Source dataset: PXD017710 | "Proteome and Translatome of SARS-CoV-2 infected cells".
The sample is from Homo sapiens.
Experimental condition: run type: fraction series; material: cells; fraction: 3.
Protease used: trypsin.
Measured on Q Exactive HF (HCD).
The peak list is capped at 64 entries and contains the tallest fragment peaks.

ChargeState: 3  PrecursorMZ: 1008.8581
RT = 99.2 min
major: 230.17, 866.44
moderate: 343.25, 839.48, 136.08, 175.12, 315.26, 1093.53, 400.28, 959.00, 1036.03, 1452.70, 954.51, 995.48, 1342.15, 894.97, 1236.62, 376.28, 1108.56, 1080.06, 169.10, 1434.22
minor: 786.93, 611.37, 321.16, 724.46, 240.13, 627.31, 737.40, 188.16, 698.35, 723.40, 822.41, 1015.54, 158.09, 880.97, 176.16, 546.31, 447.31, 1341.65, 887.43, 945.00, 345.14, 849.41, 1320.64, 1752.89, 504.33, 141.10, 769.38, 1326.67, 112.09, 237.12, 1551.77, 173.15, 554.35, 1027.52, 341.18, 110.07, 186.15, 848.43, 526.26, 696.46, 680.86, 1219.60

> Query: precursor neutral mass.
3023.552 Da, obtained as 3 × (m/z − 1.00728).

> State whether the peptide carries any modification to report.
Yes, the following: a TMT 6/10/11-plex tag on the N-terminus.

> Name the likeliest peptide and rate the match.
1. (+229.16)-LGPGGLDDRYSLVSEQLEPAATSTYR [99%]

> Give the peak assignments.
230.17,whole tag
866.44,y8
343.25,b1
839.48,b7
136.08,Y immonium
175.12,y1
315.26,a1
1093.53,y19++
400.28,b2
959.00,b16++
1036.03,y18++
1452.70,y13
954.51,b8
995.48,y9
1342.15,y25++ M+1
894.97,b15++
1236.62,y11
1108.56,y10
1080.06,b18++
169.10,internal PA
786.93,b13++
611.37,b5
321.16,y2-NH3
724.46,b6
240.13,internal PAA
627.31,y5
737.40,b12++
698.35,y6
1015.54,b17++
158.09,y1-NH3
1341.65,y25++
345.14,internal SEQ
849.41,y8-NH3
141.10,internal PA-CO
769.38,y7
112.09,R-NH3 immonium
1551.77,y14
554.35,b4
1027.52,y18-NH3++
341.18,internal PAAT
848.43,y8-H2O
526.26,y4
696.46,a6
680.86,b11++
1219.60,y11-NH3